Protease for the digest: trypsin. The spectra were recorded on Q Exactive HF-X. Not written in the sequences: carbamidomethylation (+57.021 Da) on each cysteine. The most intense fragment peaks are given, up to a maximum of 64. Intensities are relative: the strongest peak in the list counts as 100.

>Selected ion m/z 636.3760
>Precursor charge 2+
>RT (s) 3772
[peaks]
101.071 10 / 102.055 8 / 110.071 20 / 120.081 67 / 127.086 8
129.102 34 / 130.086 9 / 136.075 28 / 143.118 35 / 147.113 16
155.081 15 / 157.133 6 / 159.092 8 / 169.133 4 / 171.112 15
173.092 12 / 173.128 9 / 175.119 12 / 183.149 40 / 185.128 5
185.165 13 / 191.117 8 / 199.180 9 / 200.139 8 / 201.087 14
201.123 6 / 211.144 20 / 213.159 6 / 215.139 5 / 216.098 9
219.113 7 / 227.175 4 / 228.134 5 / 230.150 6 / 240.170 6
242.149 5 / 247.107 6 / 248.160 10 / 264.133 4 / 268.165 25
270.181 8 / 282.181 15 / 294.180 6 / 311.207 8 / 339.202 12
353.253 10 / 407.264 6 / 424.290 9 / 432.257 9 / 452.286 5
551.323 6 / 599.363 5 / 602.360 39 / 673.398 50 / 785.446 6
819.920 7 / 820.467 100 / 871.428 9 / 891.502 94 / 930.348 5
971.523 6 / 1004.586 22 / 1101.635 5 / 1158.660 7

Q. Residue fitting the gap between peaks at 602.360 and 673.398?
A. They sit 71.038 apart, and that matches alanine (A) (residue mass 71.037).

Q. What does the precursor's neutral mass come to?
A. From (m/z − 1.00728) × 2 we get 1270.737 Da.

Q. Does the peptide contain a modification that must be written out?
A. No, none to report.

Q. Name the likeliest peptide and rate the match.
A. LGPLAFAGLSGLR - 0.99

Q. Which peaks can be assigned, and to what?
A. imm(F) 120.081; int(GP-28) 127.086; a2 143.118; int(GP) 155.081; int(LA-28) 157.133; b2 171.112; int(LS-28) 173.128; y1 175.119; int(PL-28) 183.149; int(LA) 185.128; int(AF-28) 191.117; int(LS) 201.123; int(PL) 211.144; int(AF) 219.113; a3 240.170; int(AGL) 242.149; b3 268.165; int(PLA) 282.181; int(GPLA) 339.202; a5 424.290; y4 432.257; b5 452.286; y11^2 551.323; y6 602.360; y7 673.398; y8 820.467; y9 891.502; y10 1004.586; y11 1101.635; y12 1158.660

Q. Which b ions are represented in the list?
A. b2, b3 and b5.

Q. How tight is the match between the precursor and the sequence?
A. That is an error of -1.8 ppm, since the calculated m/z is 636.3772.

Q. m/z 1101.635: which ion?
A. Ion: y11. m/z: 1101.635. Corresponds to the last 11 residues (PLAFAGLSGLR), charge 1+.

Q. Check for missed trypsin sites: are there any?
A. Count: 0.